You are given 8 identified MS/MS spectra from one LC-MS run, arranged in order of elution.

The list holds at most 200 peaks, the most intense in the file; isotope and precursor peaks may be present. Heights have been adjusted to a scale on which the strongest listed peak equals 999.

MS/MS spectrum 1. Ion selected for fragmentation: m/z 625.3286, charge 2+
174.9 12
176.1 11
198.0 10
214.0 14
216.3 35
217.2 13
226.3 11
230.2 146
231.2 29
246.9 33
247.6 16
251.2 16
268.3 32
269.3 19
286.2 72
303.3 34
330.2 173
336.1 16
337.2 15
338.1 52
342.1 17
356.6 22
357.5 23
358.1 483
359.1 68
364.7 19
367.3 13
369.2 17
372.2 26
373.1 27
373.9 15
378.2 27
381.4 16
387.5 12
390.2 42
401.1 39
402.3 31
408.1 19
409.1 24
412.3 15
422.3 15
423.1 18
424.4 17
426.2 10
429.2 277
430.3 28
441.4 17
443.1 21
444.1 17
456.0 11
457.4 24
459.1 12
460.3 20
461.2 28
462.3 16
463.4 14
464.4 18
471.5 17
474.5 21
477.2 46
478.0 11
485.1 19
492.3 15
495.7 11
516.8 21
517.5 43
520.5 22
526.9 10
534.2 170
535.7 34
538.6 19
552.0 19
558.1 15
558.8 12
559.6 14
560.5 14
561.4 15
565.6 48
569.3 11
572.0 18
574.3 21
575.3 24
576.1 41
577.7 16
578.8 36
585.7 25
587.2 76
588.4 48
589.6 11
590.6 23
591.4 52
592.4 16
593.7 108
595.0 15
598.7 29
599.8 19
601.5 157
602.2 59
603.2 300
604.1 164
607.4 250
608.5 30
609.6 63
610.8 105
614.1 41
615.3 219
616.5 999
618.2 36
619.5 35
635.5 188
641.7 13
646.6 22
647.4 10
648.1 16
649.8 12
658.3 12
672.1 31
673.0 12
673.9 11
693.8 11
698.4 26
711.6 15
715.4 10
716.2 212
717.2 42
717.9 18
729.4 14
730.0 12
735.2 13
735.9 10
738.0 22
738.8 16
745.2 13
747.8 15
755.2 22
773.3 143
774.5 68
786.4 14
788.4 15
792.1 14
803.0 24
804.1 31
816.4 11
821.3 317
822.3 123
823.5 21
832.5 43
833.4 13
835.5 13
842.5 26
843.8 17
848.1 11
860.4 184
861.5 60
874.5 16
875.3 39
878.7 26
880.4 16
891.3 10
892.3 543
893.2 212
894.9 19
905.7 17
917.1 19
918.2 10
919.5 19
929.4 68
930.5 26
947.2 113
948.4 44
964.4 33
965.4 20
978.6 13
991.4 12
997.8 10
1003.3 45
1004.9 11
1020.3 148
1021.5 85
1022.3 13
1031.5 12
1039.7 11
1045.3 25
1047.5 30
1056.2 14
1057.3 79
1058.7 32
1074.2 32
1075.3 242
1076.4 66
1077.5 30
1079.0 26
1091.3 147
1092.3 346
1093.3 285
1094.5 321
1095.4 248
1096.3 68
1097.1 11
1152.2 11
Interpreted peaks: 390.2 [y3 +SQR], 477.2 [y4 +S], 534.2 [y5 +G], 821.3 [y7 +WT], 892.3 [y8 +A], 358.1 [b1 +[+229.1629]-Q], 429.2 [b2 +A], 615.3 [b3 +W], 716.2 [b4 +T], 773.3 [b5 +G], 860.4 [b6 +S], 1075.3 [b8 +SQ], 372.2 [y3-H2O], 373.1 [y3-NH3], 230.2 [y4-H2O²⁺], 618.2 [y6-NH3], 875.3 [y8-NH3], 929.4 [b7-H2O], 330.2 [a1], 401.1 [a2], 587.2 [a3], 1047.5 [a8], 616.5 [precursor-H2O²⁺], 359.1 [b1 13C], 430.3 [b2 13C], 717.2 [b4 13C], 774.5 [b5 13C], 822.3 [y7 13C], 861.5 [b6 13C], 893.2 [y8 13C], 930.5 [b7-H2O 13C], 1076.4 [b8 13C]
Assignment: [+229.1629]-QAWTGSSQR
Confidence: firm
Elemental formula: C50[13C]4H85N16[15N]O17
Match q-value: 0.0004
Order not fixed by the main ion series: S7-Q8

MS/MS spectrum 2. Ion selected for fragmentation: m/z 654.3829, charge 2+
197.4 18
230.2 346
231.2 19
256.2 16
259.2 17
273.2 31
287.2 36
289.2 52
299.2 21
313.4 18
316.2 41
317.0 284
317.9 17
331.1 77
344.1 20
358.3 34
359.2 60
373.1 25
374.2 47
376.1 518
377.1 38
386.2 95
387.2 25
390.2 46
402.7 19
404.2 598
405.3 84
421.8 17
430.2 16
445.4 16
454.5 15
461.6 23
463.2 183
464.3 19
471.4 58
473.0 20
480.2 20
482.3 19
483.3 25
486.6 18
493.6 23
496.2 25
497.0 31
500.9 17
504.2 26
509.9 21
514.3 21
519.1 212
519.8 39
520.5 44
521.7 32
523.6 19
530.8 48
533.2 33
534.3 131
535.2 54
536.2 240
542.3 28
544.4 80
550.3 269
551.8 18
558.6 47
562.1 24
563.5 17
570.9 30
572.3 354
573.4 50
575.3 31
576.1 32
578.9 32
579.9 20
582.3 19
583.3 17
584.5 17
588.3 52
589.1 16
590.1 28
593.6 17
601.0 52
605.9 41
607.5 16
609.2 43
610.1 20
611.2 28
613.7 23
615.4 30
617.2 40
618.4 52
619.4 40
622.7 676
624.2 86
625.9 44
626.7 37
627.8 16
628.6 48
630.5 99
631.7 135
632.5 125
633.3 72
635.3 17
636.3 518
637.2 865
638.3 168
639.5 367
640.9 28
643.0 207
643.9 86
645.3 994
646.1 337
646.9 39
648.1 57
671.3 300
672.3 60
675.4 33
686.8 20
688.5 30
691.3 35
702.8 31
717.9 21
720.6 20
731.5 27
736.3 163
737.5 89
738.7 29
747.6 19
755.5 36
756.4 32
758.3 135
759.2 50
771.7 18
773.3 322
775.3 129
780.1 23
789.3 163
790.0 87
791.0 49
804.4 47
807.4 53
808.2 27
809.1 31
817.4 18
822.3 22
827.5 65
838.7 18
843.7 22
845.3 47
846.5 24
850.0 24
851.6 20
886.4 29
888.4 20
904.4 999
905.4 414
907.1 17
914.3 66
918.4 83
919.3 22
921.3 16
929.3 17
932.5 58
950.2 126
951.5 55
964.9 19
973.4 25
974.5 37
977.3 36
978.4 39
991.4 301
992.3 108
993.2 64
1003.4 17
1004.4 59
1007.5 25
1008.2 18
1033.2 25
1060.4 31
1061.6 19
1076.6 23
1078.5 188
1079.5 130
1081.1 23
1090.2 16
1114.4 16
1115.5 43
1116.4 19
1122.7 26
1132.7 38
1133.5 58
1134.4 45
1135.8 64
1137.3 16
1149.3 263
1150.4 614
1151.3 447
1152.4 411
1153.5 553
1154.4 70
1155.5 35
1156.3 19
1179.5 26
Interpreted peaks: 463.2 [y2 +SK[+229.1629]], 550.3 [y3 +S], 637.2 [y4 +S], 736.3 [y5 +V], 807.4 [y6 +A], 904.4 [y7 +P], 991.4 [y8 +S], 317.0 [b1 +[+229.1629]-S], 404.2 [b2 +S], 572.3 [b4 +PA], 671.3 [b5 +V], 758.3 [b6 +S], 845.3 [b7 +S], 789.3 [y6-H2O], 886.4 [y7-H2O], 973.4 [y8-H2O], 386.2 [b2-H2O], 914.3 [b8-H2O], 376.1 [y1 or a2], 645.3 [precursor-H2O²⁺], 387.2 [b2-H2O 13C], 405.3 [b2 13C], 464.3 [y2 13C], 573.4 [b4 13C], 638.3 [y4 13C], 672.3 [b5 13C], 737.5 [y5 13C], 759.2 [b6 13C], 808.2 [y6 13C], 846.5 [b7 13C], 905.4 [y7 13C], 992.3 [y8 13C]
Assignment: [+229.1629]-SSPAVSSSK[+229.1629]
Confidence: firm
Elemental formula: C50[13C]8H100N12[15N]2O19
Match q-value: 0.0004
Source protein: DENN domain-containing protein 4C (Dennd4c, A6H8H2)
Residues: 1292-1300
Order not fixed by the main ion series: S8-K9

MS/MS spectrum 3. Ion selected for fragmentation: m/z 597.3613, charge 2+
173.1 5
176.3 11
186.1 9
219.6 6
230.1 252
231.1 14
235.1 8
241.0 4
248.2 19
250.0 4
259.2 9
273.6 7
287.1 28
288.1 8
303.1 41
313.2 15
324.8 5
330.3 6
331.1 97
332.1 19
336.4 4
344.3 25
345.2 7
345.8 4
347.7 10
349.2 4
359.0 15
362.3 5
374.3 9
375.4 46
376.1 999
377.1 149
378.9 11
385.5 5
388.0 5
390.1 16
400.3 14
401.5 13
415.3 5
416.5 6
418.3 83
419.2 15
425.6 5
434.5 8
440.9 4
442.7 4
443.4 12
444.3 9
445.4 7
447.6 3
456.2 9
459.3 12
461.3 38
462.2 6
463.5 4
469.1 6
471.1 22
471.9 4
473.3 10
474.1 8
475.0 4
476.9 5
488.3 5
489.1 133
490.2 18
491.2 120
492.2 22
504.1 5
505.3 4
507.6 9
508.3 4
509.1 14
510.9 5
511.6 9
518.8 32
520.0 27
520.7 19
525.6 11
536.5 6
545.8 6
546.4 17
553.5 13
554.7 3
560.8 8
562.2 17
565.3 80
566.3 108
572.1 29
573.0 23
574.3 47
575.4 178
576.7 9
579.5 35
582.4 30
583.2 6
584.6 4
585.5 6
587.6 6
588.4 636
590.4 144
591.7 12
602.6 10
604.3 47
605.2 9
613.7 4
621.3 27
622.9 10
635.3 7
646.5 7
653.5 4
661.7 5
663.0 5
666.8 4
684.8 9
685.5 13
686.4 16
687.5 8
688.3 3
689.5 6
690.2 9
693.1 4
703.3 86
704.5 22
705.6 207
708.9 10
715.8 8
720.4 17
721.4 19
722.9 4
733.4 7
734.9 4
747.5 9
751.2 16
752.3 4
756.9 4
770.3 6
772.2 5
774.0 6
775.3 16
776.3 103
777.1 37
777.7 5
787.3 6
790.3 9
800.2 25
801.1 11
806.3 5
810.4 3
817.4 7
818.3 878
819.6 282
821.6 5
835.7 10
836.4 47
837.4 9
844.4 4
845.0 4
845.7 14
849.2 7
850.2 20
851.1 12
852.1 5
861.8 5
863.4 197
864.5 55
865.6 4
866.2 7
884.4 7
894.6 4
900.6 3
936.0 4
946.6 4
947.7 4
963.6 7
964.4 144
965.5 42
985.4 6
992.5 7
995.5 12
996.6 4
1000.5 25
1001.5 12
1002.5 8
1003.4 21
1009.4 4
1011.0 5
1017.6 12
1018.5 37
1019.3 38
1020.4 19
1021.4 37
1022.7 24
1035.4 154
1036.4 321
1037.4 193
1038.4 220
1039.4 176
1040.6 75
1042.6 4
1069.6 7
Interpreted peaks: 376.1 [y1 +K[+229.1629]], 491.2 [y2 +D], 604.3 [y3 +L], 705.6 [y4 +T], 776.3 [y5 +A], 863.4 [y6 +S], 331.1 [b1 +[+229.1629]-T], 418.3 [b2 +S], 489.1 [b3 +A], 590.4 [b4 +T], 703.3 [b5 +L], 818.3 [b6 +D], 471.1 [b3-H2O], 572.1 [b4-H2O], 800.2 [b6-H2O], 303.1 [a1], 461.3 [a3], 588.4 [precursor-H2O²⁺], 377.1 [y1 13C], 419.2 [b2 13C], 490.2 [b3 13C], 492.2 [y2 13C], 605.2 [y3 13C], 801.1 [b6-H2O 13C], 864.5 [y6 13C]
Assignment: [+229.1629]-TSATLDK[+229.1629]
Confidence: firm
Elemental formula: C46[13C]8H94N10[15N]2O17
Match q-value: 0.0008
Order not fixed by the main ion series: none

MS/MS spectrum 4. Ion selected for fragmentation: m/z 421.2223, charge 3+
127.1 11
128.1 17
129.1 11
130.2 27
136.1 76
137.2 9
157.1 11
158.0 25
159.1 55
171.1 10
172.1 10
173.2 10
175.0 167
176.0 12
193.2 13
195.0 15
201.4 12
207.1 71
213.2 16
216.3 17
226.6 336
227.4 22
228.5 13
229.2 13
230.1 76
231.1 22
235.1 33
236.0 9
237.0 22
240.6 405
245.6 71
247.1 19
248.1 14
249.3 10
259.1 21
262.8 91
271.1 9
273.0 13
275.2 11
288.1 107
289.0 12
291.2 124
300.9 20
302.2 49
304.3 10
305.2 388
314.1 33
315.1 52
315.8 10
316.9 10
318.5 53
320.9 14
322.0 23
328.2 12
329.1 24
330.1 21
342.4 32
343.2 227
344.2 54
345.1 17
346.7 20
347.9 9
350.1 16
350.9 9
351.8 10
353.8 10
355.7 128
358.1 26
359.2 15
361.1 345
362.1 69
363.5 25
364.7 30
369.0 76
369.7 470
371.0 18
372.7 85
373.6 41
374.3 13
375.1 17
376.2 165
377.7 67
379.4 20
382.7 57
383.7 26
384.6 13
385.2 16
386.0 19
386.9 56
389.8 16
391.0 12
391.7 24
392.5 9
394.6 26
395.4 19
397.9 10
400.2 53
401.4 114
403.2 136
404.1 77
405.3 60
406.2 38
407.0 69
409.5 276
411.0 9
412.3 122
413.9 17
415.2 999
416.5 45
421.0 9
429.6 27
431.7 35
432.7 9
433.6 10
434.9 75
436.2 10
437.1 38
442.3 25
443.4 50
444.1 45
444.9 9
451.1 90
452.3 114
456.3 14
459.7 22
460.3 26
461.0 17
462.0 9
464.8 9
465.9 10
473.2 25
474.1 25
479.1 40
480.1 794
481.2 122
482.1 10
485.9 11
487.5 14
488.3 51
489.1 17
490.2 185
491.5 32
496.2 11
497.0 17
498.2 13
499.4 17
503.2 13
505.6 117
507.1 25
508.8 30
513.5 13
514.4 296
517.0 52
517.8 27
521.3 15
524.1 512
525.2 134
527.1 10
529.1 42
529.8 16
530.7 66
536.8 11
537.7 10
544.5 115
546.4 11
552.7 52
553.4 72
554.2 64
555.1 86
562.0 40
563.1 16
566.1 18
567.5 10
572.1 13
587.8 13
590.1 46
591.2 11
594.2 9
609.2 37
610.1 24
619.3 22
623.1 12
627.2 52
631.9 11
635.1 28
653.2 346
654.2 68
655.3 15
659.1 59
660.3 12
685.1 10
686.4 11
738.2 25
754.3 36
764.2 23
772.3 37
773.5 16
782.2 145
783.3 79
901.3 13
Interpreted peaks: 175.0 [y1 +R], 361.1 [y2 +W], 524.1 [y3 +Y], 262.8 [y3²⁺], 653.2 [y4 +E], 782.2 [y5 +E], 343.2 [b1 +[+229.1629]-L], 480.1 [b2 +H], 240.6 [b2²⁺], 609.2 [b3 +E], 305.2 [b3²⁺], 738.2 [b4 +E], 369.7 [b4²⁺], 544.5 [b6²⁺ +YW], 452.3 [a2], 451.1 [b5²⁺ or y6-H2O²⁺], 415.2 [precursor-H2O³⁺], 159.1 [imm W], 362.1 [y2 13C], 481.2 [b2 13C], 525.2 [y3 13C], 654.2 [y4 13C], 783.3 [y5 13C]
Assignment: [+229.1629]-LHEEYWR
Confidence: firm
Elemental formula: C56[13C]4H85N14[15N]O15
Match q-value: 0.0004
Source protein: Capping protein-inhibiting regulator of actin dynamics (Cracd, Q5PR69)
Residues: 223-229
Order not fixed by the main ion series: none

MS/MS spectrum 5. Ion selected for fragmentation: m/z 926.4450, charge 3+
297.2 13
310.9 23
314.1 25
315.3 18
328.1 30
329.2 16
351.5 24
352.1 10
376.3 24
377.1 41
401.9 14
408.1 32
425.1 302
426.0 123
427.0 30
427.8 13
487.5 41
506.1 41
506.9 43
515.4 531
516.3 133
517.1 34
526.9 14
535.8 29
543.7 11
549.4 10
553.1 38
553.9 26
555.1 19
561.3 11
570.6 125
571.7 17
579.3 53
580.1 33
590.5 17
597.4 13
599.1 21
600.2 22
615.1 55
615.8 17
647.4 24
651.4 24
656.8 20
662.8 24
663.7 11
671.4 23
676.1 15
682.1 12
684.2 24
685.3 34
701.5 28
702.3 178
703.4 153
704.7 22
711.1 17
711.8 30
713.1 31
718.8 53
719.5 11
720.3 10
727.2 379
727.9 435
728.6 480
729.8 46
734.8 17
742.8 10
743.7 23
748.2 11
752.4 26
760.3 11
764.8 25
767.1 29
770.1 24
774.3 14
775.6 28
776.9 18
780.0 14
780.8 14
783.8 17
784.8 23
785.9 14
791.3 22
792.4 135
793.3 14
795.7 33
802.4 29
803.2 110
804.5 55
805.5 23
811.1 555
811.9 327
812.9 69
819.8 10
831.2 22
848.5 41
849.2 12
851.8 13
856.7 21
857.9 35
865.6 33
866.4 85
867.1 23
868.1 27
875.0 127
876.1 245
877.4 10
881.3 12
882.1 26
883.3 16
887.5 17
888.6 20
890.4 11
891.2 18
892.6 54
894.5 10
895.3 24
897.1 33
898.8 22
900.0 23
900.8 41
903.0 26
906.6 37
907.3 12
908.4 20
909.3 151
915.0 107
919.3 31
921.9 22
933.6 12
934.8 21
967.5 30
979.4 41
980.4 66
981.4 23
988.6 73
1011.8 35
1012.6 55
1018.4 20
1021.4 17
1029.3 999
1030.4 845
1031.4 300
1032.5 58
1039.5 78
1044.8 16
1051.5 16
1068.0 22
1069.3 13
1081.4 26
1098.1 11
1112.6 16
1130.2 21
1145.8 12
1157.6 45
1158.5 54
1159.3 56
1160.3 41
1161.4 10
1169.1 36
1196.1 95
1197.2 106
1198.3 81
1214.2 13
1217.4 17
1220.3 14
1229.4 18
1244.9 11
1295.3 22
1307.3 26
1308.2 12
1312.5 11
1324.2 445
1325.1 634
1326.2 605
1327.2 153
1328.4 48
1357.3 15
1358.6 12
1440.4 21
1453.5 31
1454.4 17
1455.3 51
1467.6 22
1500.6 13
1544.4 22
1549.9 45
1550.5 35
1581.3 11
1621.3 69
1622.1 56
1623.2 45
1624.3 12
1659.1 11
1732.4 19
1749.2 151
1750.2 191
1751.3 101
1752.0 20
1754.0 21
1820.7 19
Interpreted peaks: 376.3 [y1 +K[+229.1629]], 702.3 [y4 +PTQ], 803.2 [y5 +T], 1029.3 [y7 +PE], 515.4 [y7²⁺], 727.9 [y11²⁺], 791.3 [y12²⁺ +Q], 866.4 [b5], 980.4 [b6 +N], 1196.1 [b8 +SE], 1324.2 [b9 +Q], 811.1 [b12²⁺ +PQA], 875.0 [b13²⁺ +Q], 981.4 [b6 13C]
Assignment: [+229.1629]-SEMC[+57.0215]ENSEQPQAQPETPTQK[+229.1629]
Confidence: firm
Elemental formula: C108[13C]8H187N29[15N]2O43S2
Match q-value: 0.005
Source protein: Reticulon-3 (Rtn3, Q9ES97)
Residues: 509-528
Order not fixed by the main ion series: S1-E5, S7-E8, P10-A12, P14-E15, P17-Q19

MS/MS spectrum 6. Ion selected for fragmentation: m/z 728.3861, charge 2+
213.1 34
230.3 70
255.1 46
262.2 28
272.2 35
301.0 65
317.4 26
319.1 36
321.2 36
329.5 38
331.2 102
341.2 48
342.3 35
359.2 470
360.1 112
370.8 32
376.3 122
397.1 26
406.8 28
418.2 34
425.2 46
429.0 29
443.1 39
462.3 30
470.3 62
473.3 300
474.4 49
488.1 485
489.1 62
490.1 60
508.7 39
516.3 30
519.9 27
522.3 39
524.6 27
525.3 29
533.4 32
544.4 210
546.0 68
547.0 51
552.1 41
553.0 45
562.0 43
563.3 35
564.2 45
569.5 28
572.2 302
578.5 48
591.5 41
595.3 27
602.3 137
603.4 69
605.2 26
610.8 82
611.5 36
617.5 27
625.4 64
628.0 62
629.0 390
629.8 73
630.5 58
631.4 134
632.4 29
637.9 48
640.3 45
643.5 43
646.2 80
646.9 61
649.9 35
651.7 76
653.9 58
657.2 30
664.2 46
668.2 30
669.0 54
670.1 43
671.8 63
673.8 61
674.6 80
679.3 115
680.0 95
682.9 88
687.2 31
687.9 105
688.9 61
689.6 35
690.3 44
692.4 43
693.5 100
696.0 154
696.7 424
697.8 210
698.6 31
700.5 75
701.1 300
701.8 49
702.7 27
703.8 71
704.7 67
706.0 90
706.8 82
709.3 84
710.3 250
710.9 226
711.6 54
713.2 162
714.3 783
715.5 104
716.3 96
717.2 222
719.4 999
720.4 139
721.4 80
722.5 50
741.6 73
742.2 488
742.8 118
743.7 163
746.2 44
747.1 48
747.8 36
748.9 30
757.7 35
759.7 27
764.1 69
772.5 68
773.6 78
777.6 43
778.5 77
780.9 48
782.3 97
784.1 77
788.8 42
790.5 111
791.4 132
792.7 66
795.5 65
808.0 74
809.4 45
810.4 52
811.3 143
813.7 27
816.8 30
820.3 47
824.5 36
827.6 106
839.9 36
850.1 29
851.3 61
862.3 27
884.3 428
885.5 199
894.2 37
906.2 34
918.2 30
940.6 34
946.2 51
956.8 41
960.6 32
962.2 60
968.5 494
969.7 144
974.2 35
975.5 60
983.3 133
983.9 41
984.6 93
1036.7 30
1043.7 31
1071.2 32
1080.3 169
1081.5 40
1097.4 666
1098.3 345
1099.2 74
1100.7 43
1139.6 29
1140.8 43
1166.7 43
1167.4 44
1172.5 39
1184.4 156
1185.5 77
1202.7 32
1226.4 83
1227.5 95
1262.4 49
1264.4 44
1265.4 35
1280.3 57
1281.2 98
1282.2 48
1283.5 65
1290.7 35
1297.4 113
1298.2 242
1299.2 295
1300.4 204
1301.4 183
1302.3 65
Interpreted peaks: 272.2 [y2 +PR], 488.1 [y4 +ES], 714.3 [y6 +PE], 884.3 [y8 +GL], 983.3 [y9 +V], 1097.4 [y10 +N], 473.3 [b2 +[+229.1629]-EN], 572.2 [b3 +V], 629.0 [b4 +G], 742.2 [b5 +L], 968.5 [b7 +PE], 1184.4 [b9 +ES], 331.2 [a1], 544.4 [a3], 359.2 [y3 or b1], 1080.3 [b8-NH3 or y10-NH3], 719.4 [precursor-H2O²⁺], 474.4 [b2 13C], 489.1 [y4 13C], 629.8 [b4 13C], 885.5 [y8 13C], 969.7 [b7 13C], 1098.3 [y10 13C], 1185.5 [b9 13C]
Assignment: [+229.1629]-ENVGLPEESPR
Confidence: firm
Elemental formula: C59[13C]4H103N16[15N]O22
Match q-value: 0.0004
Source protein: Protein ELYS (Ahctf1, Q8CJF7)
Residues: 1499-1509
Order not fixed by the main ion series: P6-E7, E8-S9, P10-R11

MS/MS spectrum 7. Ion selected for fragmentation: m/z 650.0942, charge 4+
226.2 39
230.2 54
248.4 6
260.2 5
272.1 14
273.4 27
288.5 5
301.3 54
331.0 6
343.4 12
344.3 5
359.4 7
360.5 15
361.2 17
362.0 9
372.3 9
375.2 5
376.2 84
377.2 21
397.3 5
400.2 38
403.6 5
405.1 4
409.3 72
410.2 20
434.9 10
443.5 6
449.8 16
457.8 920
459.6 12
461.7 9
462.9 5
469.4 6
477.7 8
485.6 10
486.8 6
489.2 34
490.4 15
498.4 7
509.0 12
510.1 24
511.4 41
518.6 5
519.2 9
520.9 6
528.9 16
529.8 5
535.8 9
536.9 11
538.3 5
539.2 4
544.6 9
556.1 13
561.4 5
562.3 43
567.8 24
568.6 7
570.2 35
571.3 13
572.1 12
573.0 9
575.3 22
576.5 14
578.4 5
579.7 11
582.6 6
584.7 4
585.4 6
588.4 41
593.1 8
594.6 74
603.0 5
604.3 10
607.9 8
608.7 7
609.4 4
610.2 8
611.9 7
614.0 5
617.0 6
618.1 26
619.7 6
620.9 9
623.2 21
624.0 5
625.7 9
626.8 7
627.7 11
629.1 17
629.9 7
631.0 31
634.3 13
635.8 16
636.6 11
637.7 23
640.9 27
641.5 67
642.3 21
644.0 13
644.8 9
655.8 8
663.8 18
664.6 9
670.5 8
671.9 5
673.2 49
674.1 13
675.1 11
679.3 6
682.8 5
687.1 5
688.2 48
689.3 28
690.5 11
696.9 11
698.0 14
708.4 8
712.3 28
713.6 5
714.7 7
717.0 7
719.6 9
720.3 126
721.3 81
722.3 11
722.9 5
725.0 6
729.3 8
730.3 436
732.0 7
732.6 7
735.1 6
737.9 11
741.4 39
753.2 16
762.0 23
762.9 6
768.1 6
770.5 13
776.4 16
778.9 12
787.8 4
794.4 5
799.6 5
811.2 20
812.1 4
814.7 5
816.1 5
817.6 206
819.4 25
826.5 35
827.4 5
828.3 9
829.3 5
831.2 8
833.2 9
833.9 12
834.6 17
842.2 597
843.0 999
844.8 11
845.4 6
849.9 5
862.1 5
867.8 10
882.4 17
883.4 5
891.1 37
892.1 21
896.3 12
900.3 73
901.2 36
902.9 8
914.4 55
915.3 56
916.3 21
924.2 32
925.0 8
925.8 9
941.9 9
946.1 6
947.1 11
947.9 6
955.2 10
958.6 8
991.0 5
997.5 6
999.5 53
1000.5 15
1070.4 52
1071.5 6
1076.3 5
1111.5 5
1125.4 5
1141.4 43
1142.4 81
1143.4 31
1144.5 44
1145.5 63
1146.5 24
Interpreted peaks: 510.1 [y4], 623.2 [y5 +I], 720.3 [y6 +P], 914.4 [y8 +PP], 457.8 [y8²⁺], 762.0 [y13²⁺], 826.5 [y14²⁺ +E], 575.3 [b3 +[+229.1629]-SEE], 730.3 [b10²⁺], 842.2 [b12²⁺ +PQ]
Assignment: [+229.1629]-SEEIEEENRIPQPPPITHPR
Confidence: firm
Elemental formula: C110[13C]4H182N31[15N]O37
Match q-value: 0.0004
Source protein: RILP-like protein 1 (Rilpl1, Q9JJC6)
Residues: 328-347
Order not fixed by the main ion series: S1-E3, I4-E6, N8-I10, P11-Q12, T17-R20

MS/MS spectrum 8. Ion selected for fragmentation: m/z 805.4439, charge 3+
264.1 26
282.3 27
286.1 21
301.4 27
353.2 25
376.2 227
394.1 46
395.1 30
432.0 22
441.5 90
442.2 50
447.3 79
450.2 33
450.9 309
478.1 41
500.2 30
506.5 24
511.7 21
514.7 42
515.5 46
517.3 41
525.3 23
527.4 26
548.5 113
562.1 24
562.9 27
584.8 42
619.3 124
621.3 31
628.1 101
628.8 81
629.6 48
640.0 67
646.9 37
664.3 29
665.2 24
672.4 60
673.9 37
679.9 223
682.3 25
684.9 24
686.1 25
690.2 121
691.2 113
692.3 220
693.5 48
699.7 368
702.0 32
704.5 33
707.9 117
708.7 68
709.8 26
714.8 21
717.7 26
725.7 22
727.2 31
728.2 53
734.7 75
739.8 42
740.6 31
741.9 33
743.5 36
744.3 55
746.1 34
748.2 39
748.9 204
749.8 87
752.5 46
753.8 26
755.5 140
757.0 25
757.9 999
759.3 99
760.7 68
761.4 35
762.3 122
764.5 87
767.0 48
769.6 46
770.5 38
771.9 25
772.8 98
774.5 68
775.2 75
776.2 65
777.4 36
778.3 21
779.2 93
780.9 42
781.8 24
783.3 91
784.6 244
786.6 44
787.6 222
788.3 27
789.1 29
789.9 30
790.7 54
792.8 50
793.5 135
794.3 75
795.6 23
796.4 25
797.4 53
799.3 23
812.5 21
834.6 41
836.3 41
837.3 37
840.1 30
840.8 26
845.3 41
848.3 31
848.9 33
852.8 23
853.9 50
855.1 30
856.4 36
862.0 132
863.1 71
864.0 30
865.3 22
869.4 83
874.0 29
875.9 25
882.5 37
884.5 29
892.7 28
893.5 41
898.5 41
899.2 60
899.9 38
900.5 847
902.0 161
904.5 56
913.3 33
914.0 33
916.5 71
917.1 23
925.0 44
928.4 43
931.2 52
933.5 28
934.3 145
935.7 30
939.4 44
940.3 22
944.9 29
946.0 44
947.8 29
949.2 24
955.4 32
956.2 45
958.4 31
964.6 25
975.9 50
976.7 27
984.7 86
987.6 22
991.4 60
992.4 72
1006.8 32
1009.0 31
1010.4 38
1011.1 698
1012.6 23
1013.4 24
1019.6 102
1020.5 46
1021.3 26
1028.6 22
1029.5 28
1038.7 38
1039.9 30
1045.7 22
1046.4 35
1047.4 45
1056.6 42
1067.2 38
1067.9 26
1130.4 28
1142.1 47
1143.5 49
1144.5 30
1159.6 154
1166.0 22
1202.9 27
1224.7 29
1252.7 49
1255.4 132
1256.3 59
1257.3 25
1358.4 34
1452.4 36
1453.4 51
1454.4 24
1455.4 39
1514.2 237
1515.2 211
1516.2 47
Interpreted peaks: 376.2 [y1 +K[+229.1629]], 447.3 [y2 +A], 548.5 [y3 +T], 619.3 [y4 +A], 690.2 [y5 +A], 900.5 [y7 +PI], 450.9 [y7²⁺], 1056.6 [y9 +GV], 787.6 [b5], 1143.5 [b8 +DLQ], 679.9 [b10²⁺ +NT], 757.9 [b12²⁺ +GV], 934.3 [b16²⁺], 984.7 [b17²⁺ +T], 869.4 [y15-H2O²⁺], 748.9 [b12-H2O²⁺], 1011.1 [b18-H2O²⁺], 759.3 [a5], 1144.5 [b8 13C]
Assignment: [+229.1629]-AM[+15.9949]NPQDLQNTGVPIAATAK[+229.1629]
Confidence: firm
Elemental formula: C98[13C]8H178N26[15N]2O33S
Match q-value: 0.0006
Source protein: Rab3 GTPase-activating protein non-catalytic subunit (Rab3gap2, Q8BMG7)
Residues: 1316-1334
Order not fixed by the main ion series: A1-Q5, D6-Q8, N9-T10, G11-V12, P13-I14

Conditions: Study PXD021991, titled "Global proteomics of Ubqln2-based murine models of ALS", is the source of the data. Species in the dataset: Homo sapiens and Mus musculus. Proteolytic enzyme: trypsin. The spectra were recorded with CID fragmentation. Fragment m/z values are accurate only to about 0.5.